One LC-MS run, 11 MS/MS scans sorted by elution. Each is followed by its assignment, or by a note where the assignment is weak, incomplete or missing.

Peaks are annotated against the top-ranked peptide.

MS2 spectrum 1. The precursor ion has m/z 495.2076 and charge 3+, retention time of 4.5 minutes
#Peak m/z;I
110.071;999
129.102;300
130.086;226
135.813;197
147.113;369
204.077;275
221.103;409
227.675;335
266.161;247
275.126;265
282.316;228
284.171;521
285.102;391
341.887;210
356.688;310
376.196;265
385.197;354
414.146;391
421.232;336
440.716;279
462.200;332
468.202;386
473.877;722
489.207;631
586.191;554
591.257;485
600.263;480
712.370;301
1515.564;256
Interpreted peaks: y1 +K at 147.113, y2 +H at 284.171, y3 +H at 421.232, y6 +PGH at 712.370, y6++ at 356.688, y7++ +G at 385.197, y11++ at 600.263, b2 +M[+15.9949]H at 285.102, b3 +E at 414.146, b5 +GD at 586.191, y1-H2O at 129.102, y1-NH3 at 130.086, y2-H2O at 266.161, y8-H2O++ at 440.716, y11-H2O++ at 591.257, b2-CH4SO at 221.103, parent-CH4SO+++ at 473.877, parent-H2O+++ at 489.207, int. HH at 275.126, imm(H) at 110.071
Shortlist:
#1 M[+15.9949]HEGDEGPGHHHK (95%)
Stretches of unproven order: M1-H2, G4-D5, P8-H10

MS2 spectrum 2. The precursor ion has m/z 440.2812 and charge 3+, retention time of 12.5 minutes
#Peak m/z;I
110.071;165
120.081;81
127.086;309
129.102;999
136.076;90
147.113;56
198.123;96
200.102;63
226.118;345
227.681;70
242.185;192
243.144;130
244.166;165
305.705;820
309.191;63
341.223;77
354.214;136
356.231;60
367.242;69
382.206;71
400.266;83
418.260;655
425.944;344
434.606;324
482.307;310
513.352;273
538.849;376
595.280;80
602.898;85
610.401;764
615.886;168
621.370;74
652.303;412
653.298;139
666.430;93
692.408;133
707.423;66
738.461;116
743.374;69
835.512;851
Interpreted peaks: y1 +K at 147.113, y2 +P at 244.166, y3 +R at 400.266, y4 +L at 513.352, y5 +P at 610.401, y5++ at 305.705, y6++ +A at 341.223, y7 +G at 738.461, y8 +P at 835.512, y8++ at 418.260, y9++ +K at 482.307, y10++ +L at 538.849, b2 +AK[+43.0058] at 243.144, b3 +L at 356.231, y1-H2O at 129.102, y11-NH3++ at 615.886, b2-NH3 at 226.118, b6-NH3 at 621.370, b7-NH3 at 692.408, parent-NH3+++ at 434.606, int. LK at 242.185, int. KPGA at 354.214, int. PLR at 367.242
Shortlist:
#1 AK[+43.0058]LKPGAPLRPK (60%)
#2 [+43.0058]-AKLKPGAPLRPK (25%)
Localization is not certain.

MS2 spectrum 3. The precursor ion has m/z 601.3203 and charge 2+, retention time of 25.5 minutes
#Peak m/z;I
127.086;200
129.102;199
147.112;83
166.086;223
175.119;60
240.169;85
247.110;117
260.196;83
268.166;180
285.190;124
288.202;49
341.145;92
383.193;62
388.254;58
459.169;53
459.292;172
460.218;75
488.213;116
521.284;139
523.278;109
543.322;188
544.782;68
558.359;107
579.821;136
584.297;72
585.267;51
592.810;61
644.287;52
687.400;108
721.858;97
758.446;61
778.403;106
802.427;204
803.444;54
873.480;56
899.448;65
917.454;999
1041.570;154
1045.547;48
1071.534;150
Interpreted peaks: y1 +K at 147.112, y2 +L at 260.196, y3 +Q at 388.254, y4 +A at 459.292, y5 +V at 558.359, y6 +E at 687.400, y7 +D at 802.427, y8 +D at 917.454, y9++ +K[+43.0058] at 544.782, b2 +LK[+43.0058] at 285.190, b5 +DDE at 644.287, y1-H2O at 129.102, y8-H2O at 899.448, y9-NH3 at 1071.534, b2-NH3 at 268.166, b3-NH3 at 383.193, parent-NH3++ at 592.810, int. DDEV at 459.169
Shortlist:
#1 LK[+43.0058]DDEVAQLK (75%)
#2 [+43.0058]-LKDDEVAQLK (10%)
Localization is not certain.

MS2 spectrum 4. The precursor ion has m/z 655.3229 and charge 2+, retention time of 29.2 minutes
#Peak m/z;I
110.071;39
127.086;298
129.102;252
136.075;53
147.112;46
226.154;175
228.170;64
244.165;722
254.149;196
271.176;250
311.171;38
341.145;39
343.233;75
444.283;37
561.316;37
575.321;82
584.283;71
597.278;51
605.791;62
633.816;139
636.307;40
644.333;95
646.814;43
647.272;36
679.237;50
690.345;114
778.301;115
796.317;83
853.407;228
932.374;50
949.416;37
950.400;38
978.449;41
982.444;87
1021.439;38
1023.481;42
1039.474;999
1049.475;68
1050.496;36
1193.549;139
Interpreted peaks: y1 +K at 147.112, y2 +P at 244.165, y3 +V at 343.233, y4 +T at 444.283, y5 +M at 575.321, y6 +D at 690.345, y7 +Y at 853.407, y8 +E at 982.444, y9 +G at 1039.474, y10++ +K[+43.0058] at 605.791, b2 +VK[+43.0058] at 271.176, y1-H2O at 129.102, y2-H2O at 226.154, y10-NH3 at 1193.549, y10-NH3++ at 597.278, b2-NH3 at 254.149, b3-NH3 at 311.171, parent-NH3++ at 646.814, imm(Y) at 136.075
Shortlist:
#1 VK[+43.0058]GEYDMTVPK (90%)
Stretches of unproven order: none

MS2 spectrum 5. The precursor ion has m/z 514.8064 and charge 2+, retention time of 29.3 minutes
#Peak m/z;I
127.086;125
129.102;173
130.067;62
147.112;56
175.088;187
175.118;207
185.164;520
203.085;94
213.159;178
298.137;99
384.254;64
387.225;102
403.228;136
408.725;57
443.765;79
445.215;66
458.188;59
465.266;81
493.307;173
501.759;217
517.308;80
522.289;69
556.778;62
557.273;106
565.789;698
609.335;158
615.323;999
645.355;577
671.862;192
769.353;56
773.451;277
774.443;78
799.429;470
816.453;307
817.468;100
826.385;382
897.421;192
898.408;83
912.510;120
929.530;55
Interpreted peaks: y1 +R at 175.118, y3 +VE at 403.228, y5 +EI at 645.355, y6 +K[+43.0058] at 816.453, y6++ at 408.725, y7 +L at 929.530, y7++ at 465.266, b2 +VL at 213.159, b3 +K[+43.0058] at 384.254, y6-NH3 at 799.429, y7-NH3 at 912.510, a2 at 185.164
Shortlist:
#1 VLK[+43.0058]EIVER (90%)
Stretches of unproven order: E4-I5, V6-E7

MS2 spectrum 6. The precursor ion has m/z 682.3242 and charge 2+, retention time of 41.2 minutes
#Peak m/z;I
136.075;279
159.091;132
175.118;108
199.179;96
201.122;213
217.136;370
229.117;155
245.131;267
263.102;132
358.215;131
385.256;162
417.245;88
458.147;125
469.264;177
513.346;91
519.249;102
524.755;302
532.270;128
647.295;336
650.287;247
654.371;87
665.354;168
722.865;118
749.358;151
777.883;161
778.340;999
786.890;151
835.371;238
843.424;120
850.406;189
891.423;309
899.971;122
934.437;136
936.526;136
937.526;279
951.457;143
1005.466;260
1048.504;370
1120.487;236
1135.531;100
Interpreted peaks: y1 +R at 175.118, y5 at 519.249, y6 +M at 650.287, y7 +V at 749.358, y8 +T at 850.406, y9 +T at 951.457, y10 +P at 1048.504, y10++ at 524.755, y11 +S at 1135.531, b2 +DL at 229.117, a2 at 201.122
Shortlist:
#1 DLSPTTVMSEGAR (99%)
Stretches of unproven order: D1-L2, S9-A12

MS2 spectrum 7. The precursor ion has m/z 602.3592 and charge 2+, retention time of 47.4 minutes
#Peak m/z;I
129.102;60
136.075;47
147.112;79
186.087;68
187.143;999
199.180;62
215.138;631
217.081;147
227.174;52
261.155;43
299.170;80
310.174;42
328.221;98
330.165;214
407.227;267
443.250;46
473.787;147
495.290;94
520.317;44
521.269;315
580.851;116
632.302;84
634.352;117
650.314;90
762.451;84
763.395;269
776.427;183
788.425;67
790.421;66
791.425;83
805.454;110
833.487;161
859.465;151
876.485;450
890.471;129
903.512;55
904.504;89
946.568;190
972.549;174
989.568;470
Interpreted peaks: y1 +K at 147.112, y2 +Y at 310.174, y3 +P at 407.227, y5 +NL at 634.352, y6 +K[+43.0058] at 805.454, y7 +A at 876.485, y8 +L at 989.568, y8++ at 495.290, b2 +TL at 215.138, b3 +L at 328.221, y1-H2O at 129.102, y6-NH3 at 788.425, y7-NH3 at 859.465, y8-NH3 at 972.549, a2 at 187.143, int. LL-CO at 199.180, int. LL at 227.174, imm(Y) at 136.075
Shortlist:
#1 TLLAK[+43.0058]NLPYK (90%)
Stretches of unproven order: T1-L2, N6-L7

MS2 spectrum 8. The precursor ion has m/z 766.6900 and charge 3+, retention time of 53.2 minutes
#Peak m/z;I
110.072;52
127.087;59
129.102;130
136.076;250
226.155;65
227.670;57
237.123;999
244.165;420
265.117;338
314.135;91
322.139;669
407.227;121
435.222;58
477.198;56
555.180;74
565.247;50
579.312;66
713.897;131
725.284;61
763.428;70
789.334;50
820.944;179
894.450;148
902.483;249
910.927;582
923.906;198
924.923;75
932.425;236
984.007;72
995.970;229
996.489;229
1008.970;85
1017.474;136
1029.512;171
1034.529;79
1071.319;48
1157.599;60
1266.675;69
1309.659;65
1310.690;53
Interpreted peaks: y2 +PK at 244.165, y8 at 894.450, y11 +PFK[+43.0058] at 1309.659, y15++ at 932.425, y17++ +GL at 1017.474, b2 +TY at 265.117, b3 +G at 322.139, b4 +L at 435.222, y1-H2O at 129.102, y2-H2O at 226.155, y15-NH3++ at 923.906, y17-NH3++ at 1008.970, a2 at 237.123, a4 at 407.227, int. PC[+57.0215]HC[+57.0215] at 555.180, imm(H) at 110.072, imm(Y) at 136.076
Shortlist:
#1 TYGLPC[+57.0215]HC[+57.0215]PFK[+43.0058]EGTYSLPK (30%)

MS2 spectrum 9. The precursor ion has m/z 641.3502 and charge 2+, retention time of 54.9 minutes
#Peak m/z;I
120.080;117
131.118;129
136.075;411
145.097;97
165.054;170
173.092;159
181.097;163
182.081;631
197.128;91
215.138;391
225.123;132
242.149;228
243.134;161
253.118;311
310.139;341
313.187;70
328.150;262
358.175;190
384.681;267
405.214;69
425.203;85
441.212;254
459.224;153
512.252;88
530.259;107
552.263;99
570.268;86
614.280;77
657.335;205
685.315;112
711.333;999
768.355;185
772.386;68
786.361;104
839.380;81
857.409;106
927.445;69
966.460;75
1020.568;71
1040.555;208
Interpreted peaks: y6 at 657.335, y10 at 1040.555, b2 +LQ at 242.149, b3 +A at 313.187, y4-H2O at 405.214, b2-NH3 at 225.123, imm(F) at 120.080
Shortlist:
#1 LQAAQLPHTGVF (65%)

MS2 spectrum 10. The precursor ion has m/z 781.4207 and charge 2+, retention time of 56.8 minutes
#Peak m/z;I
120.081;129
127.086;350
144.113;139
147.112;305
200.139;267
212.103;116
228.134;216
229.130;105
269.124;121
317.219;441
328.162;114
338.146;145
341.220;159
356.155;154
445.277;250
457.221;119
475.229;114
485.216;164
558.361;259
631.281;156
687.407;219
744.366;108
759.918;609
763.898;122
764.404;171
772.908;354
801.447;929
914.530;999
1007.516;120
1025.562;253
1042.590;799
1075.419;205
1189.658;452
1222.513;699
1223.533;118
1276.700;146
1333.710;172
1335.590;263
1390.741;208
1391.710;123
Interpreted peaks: y1 +K at 147.112, y3 +GL at 317.219, y4 +Q at 445.277, y5 +L at 558.361, y6 +E at 687.407, y7 +N at 801.447, y8 +L at 914.530, y9 +Q at 1042.590, y10 +F at 1189.658, y11 +S at 1276.700, y12 +G at 1333.710, y13 +G at 1390.741, b2 +K[+43.0058]G at 229.130, y9-NH3 at 1025.562, b2-NH3 at 212.103, b3-NH3 at 269.124, b4-NH3 at 356.155, b6-NH3 at 631.281, b7-NH3 at 744.366, a1 at 144.113, parent-NH3++ at 772.908, int. LN-CO at 200.139, int. LN at 228.134, imm(F) at 120.081
Shortlist:
#1 K[+43.0058]GGSFQLNELQGLK (75%)
#2 [+43.0058]-KGGSFQLNELQGLK (15%)
Localization is not certain.

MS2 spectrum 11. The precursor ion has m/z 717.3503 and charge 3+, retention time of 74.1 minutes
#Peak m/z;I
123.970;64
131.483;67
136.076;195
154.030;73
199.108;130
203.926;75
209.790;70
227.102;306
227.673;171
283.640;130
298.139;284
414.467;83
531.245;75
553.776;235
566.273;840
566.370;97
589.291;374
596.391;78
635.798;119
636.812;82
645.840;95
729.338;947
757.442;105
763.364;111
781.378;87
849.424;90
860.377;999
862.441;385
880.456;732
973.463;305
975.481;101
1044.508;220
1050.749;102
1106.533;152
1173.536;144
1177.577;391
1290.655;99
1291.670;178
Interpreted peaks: y4 at 566.273, y4++ at 283.640, y5 +Y at 729.338, y6 +M at 860.377, y7 +L at 973.463, y8 +A at 1044.508, y9 +E at 1173.536, y10++ +P at 635.798, b8 at 781.378, b9 +V at 880.456, b11 +PE at 1106.533, b11++ at 553.776, b12 +A at 1177.577, b12++ at 589.291, b13 +L at 1290.655, b13++ at 645.840, b8-H2O at 763.364, b9-H2O at 862.441, int. PE-CO at 199.108, int. PE at 227.102, int. PEA at 298.139, imm(Y) at 136.076
Shortlist:
#1 ALGLDHSSVPEALMYPMYR (90%)
Stretches of unproven order: A1-S8, P16-R19

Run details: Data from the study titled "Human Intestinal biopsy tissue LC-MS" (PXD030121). In terms of species, the sample is from Homo sapiens. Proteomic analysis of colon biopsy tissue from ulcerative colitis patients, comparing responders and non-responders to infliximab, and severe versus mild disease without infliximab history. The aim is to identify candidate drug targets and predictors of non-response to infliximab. Experimental condition: material: colon biopsy tissue; clinical group: severe ulcerative colitis; treatment: none (no infliximab history). The proteins were cleaved with trypsin. Spectra were recorded on Orbitrap Exploris 480 using HCD fragmentation.